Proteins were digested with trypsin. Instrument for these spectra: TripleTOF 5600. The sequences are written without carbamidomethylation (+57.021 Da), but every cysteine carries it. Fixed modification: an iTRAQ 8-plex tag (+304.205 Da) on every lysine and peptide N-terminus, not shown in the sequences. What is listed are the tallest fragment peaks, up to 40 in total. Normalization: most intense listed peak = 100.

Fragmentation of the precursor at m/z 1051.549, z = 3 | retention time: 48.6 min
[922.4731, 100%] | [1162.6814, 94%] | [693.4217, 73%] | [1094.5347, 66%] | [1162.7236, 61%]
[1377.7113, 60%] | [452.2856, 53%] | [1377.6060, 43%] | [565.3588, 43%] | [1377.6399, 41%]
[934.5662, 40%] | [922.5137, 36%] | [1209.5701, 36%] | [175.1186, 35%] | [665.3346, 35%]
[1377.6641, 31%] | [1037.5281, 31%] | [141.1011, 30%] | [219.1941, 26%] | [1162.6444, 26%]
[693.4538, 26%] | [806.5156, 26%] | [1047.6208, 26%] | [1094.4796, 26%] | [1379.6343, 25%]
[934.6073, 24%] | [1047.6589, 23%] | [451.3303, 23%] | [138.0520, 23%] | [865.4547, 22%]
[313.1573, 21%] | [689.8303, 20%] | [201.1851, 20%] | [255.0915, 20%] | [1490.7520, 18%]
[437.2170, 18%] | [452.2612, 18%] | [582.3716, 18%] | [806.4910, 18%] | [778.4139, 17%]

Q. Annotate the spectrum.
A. 175.1186 y1 | 665.3346 y5 | 778.4139 y6 | 865.4547 y7 | 922.4731 y8 | 1094.5347 y10 | 1209.5701 y11 | 1377.6399 y13 | 1490.7520 y14 | 452.2856 b1 | 565.3588 b2 | 693.4217 b3 | 806.5156 b4 | 934.5662 b5 | 1047.6589 b6 | 1162.6814 b7

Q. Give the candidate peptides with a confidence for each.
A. {"FLQLQLDPASGSTLPAN(deam)GN(deam)GSITQNFR": "very high, 98%"}

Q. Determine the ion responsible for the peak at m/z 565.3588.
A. Peak m/z 565.3588 -> b2: the first 2 residues (FL), charge 1+.

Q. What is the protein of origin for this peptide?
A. AP-1 complex subunit gamma (Ahy_A03g011057, A0A445DPF4), residues 828 to 854 (shared; other genes: 1).

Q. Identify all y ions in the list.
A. y1, y5, y6, y7, y8, y10, y11, y13 and y14.

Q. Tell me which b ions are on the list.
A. b1, b2, b3, b4, b5, b6 and b7.